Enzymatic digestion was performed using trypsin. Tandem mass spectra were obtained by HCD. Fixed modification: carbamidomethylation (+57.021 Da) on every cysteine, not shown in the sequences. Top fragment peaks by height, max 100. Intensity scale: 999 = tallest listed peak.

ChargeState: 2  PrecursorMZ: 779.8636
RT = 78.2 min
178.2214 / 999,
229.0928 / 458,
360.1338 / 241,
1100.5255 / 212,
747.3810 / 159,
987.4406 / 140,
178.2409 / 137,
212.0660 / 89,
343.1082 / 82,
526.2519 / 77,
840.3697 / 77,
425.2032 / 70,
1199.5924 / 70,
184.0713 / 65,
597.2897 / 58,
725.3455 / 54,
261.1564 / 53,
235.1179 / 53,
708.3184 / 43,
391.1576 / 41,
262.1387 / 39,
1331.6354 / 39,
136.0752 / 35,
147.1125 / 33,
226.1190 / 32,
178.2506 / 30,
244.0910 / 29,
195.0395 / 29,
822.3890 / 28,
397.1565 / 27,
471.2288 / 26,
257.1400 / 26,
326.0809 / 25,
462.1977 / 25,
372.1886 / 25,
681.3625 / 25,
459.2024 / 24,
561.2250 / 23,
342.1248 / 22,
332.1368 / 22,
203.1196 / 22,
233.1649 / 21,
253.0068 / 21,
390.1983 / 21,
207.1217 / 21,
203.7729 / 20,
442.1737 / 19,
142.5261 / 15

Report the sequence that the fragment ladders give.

Precursor m/z 779.8636 at 2+ works out to 1557.713 Da neutral mass.

y ions, from the C-terminus, starting at water plus a proton (19.018):
y1 147.1125: +128.0947 = K
y2 262.1387: +115.0262 = D
y3 425.2032: +163.0645 = Y
y4 526.2519: +101.0487 = T
y5 597.2897: +71.0378 = A
y6 725.3455: +128.0558 = Q
y7 840.3697: +115.0242 = D
y8 987.4406: +147.0709 = F
y9 1100.5255: +113.0849 = L/I
y10 1199.5924: +99.0669 = V
Delta mass, final y ion to intact peptide (MH+): 359.13 = a stretch that the mass alone does not identify

b series, N-terminal end first, starting from the mass of a proton (1.007):
b2 229.0928: +228.0855 = a gap, perhaps M + P, or N + N
b3 360.1338: +131.0410 = M
b4 459.2024: +99.0686 = V

Together the steps give {228.0855}MVLFDQATYDK, with each open stretch written as its mass. Read L as L or I.

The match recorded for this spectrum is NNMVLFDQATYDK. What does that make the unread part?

NN weighs 228.086, for the gap of 228.0855.
Peptide mass: 1557.713 Da (calculated).

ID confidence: 99%
Peak labels:
* 229.0928 = b2
* 360.1338 = b3
* 1100.5255 = y9
* 987.4406 = y8
* 212.0660 = b2-NH3
* 343.1082 = b3-NH3
* 526.2519 = y4
* 840.3697 = y7
* 425.2032 = y3
* 1199.5924 = y10
* 597.2897 = y5
* 725.3455 = y6
* 708.3184 = y6-NH3
* 391.1576 = int(FDQ)
* 262.1387 = y2
* 136.0752 = imm. Y
* 147.1125 = y1
* 244.0910 = int(DQ)
* 462.1977 = int(FDQA)
* 459.2024 = b4
* 342.1248 = b3-H2O
* 332.1368 = a3
* 442.1737 = b4-NH3